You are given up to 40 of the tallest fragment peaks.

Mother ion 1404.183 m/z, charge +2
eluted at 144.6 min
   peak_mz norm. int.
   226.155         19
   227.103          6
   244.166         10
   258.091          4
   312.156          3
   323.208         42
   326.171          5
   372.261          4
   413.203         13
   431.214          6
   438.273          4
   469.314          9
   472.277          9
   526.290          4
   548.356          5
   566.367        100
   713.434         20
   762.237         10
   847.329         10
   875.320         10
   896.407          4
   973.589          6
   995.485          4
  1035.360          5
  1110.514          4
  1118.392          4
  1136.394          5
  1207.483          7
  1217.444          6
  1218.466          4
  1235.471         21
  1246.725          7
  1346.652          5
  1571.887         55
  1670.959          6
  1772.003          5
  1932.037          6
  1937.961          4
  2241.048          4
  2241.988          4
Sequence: C[Carbamidomethyl]GC[Carbamidomethyl]KPC[Carbamidomethyl]IC[Carbamidomethyl]TVPEVSSVFIFPPKPK (confidence 0.90)
Mods: carbamidomethylation on C1, carbamidomethylation on C3, carbamidomethylation on C6 and carbamidomethylation on C8
Elemental formula: C125H199N31O34S4
Monoisotopic mass: 2806.3679 Da
Backbone bonds with an ion: 11 of 23
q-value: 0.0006
Measured neutral mass: 2806.351 Da
Explained peaks: y2 244.17, y3 372.26, y4 469.31, y5 566.37, y6 713.43, y8 973.59, y11 1246.73, y14 1571.89, y15 1670.96, y16 1772.00, y17 1932.04, y2-H2O 226.16, internal PE 227.10, internal PC[Carbamidomethyl] 258.09, internal PPK 323.21, internal VPE 326.17, internal PEVS 413.20

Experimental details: Digestion was done with trypsin. Instrument: Q Exactive HF (fragmentation by HCD).